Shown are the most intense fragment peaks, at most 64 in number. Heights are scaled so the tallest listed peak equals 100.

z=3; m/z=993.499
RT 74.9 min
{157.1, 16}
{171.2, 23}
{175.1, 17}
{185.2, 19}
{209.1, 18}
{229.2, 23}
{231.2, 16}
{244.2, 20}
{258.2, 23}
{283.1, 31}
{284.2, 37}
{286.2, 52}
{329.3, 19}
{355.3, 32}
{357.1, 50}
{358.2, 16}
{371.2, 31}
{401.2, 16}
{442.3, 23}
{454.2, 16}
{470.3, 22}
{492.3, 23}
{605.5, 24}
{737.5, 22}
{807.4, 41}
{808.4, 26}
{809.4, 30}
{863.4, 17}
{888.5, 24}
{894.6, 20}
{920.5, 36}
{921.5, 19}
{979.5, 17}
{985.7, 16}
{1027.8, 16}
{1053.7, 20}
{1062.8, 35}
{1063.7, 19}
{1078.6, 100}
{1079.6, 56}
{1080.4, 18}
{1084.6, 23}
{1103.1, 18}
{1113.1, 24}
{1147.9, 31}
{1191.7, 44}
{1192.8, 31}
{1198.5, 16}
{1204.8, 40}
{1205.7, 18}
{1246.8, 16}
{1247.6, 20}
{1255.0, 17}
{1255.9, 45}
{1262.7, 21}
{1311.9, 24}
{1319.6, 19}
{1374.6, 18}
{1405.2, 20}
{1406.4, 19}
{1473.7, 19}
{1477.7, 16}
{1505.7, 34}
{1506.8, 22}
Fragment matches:
* 284.2 = y2 +HK
* 355.3 = y3 +A
* 492.3 = y4 +H
* 605.5 = y5 +L
* 807.4 = y7 +SD
* 920.5 = y8 +L
* 1078.6 = y10 +SA
* 1191.7 = y11 +L
* 1262.7 = y12 +A
* 1473.7 = y14 +PN
* 737.5 = y14^2+
* 1062.8 = y20^2+
* 1147.9 = y22^2+ +AV
* 1204.8 = y23^2+ +N
* 1255.0 = y24^2+ +T
* 1311.9 = y25^2+ +L
* 1405.2 = y27^2+ +DA
* 171.2 = b2 +VA
* 286.2 = b3 +D
* 357.1 = b4 +A
* 470.3 = b5 +L
* 1374.6 = b14
* 1505.7 = b15 +M
* 894.6 = b18^2+ +PNA
* 1053.7 = y20-H2O^2+
* 1103.1 = y21-H2O^2+
* 985.7 = b20-H2O^2+
* 258.2 = a3
* 442.3 = a5
* 358.2 = b4 isotope
* 808.4 = y7 isotope
* 921.5 = y8 isotope
* 1079.6 = y10 isotope
* 1192.8 = y11 isotope
* 1506.8 = b15 isotope
Match: VADALTNAVAHVDD[Dehydrated]MPNALSALSDLHAHK (confidence 45%); or VADALTNAVAHVD[Dehydrated]DMPNALSALSDLHAHK (confidence 45%); or other (confidence 10%)
Protein: Hemoglobin subunit alpha (HBA1, P69905)
Protein positions: 63-91
Observed mass: 2977.475 Da

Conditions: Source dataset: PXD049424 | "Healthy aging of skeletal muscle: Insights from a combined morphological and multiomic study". Source species: Homo sapiens. The sample: material: skeletal muscle biopsy; clinical group: healthy (no neuromuscular disorder); extract: whole tissue protein lysate, tryptic digest. Proteolysis: trypsin. Instrument: Orbitrap Fusion Lumos; fragmentation: HCD. Low-resolution MS/MS; allow 0.5 m/z on fragment masses.